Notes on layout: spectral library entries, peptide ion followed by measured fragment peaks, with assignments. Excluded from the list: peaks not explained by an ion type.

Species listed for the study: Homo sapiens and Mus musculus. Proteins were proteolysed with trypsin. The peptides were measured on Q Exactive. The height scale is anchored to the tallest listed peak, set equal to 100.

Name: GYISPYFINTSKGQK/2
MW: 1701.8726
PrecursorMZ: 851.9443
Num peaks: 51
129.1018 6 y1-18
130.0861 3 y1-17
136.0750 24 imm Y
147.1122 6 y1
157.0964 6 int. SP-28
173.1277 5 int. IS-28
185.0915 6 int. SP
193.0964 38 a2
201.1224 27 int. IS
221.0910 48 b2
233.1273 18 int. PY-28
261.1221 17 int. PY
283.1427 3 int. YF-28
311.1371 3 int. YF
332.1912 13 y3
334.1742 37 b3
348.1535 9 int. SPY
364.1846 3 int. YIS
393.2111 2 a4
403.1946 6 b4-18
408.1898 15 int. PYF
421.2065 23 b4
460.2859 8 y4
495.2216 7 int. SPYF
511.7836 5 y9^2
521.2736 4 int. PYFI
547.3173 12 y5
593.3145 8 y10^2
632.8355 3 y11-18^2
633.3303 7 y11-17^2
635.3156 2 int. PYFIN
641.8406 68 y11^2
648.3642 13 y6
676.3524 4 y12-18^2
676.8452 5 y12-17^2
685.3561 42 y12^2
741.8998 5 y13^2
744.3958 3 y7-18
745.3837 5 y7-17
762.4075 36 y7
858.4642 3 y8-17
875.4918 32 y8
1005.5359 5 y9-17
1022.5587 39 y9
1185.6206 20 y10
1264.6649 4 y11-18
1265.6545 9 y11-17
1282.6749 100 y11
1352.6903 4 y12-17
1369.7051 42 y12
1482.7966 4 y13
Chance of being right: 0.99

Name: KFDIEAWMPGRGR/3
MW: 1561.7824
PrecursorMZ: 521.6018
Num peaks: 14
120.0805 29 imm F
159.0914 16 imm W
175.1187 14 y1
271.6612 9 y5^2
430.2209 11 y7^2
465.7393 20 y8^2
515.9273 15 precursor-17^3
525.2884 17 y5-17
530.2606 22 y9^2
542.3140 22 y5
586.8025 75 y10^2
644.3154 90 y11^2
656.3286 8 y6-17
717.8482 100 y12^2
Chance of being right: 0.99

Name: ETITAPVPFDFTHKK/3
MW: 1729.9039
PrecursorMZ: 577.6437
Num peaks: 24
120.0806 22 imm F
129.1021 49 y1-18
147.1125 10 y1
203.1033 12 a2
213.0868 22 b2-18
231.0967 12 b2
268.1643 11 int. APV
270.1438 10 int. TAP
275.2089 7 y2
326.1723 12 b3-18
412.2666 7 y3
427.2182 17 b4-18
498.2572 9 b5-18
501.2640 9 y8-18^2
510.2675 88 y8^2
608.3301 13 y10^2
608.8309 13 y10^2 isotope
643.8502 11 y11^2
660.3860 10 y5
694.3684 12 y12^2
775.4116 11 y6
922.4755 13 y7
1019.5271 100 y8
1215.6652 8 y10
Chance of being right: 0.99

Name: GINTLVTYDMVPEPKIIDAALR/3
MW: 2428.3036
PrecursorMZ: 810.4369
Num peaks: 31
171.1127 9 b2
175.1190 13 y1
187.1439 10 int. TL-28
198.0874 9 int. NT-18
201.1234 8 int. VT
215.1389 5 int. TL
216.0977 15 int. NT
285.1565 10 b3
329.1823 6 int. INT
368.1921 17 b4-18
380.1446 17 int. TYD
386.2030 16 b4
410.1387 7 int. YDM
430.2771 14 y4
479.2126 8 int. VTYD
481.2761 11 b5-18
498.8145 15 y9^2
511.1877 7 int. TYDM
545.3026 6 y5
611.8607 27 y11^2
658.3944 6 y6
661.3988 6 y12^2
771.4772 6 y7
784.4261 9 y14^2
916.4850 21 y16^2
966.0201 24 y17^2
966.5211 31 y17^2 isotope
996.6262 19 y9
1022.5578 5 y18^2
1222.7159 100 y11
1321.7839 8 y12
Chance of being right: 0.90

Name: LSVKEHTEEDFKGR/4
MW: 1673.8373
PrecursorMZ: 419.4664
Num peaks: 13
120.0806 100 imm F
173.1286 32 a2
175.1186 37 y1
201.1230 19 b2
232.1398 37 y2
254.1548 58 y4^2
360.2337 31 y3
459.2258 17 y11^3
507.3034 22 y4
521.2589 20 y13^3
550.7578 18 y9-18^2
559.7654 23 y9^2
688.3311 22 y11^2
Chance of being right: 0.99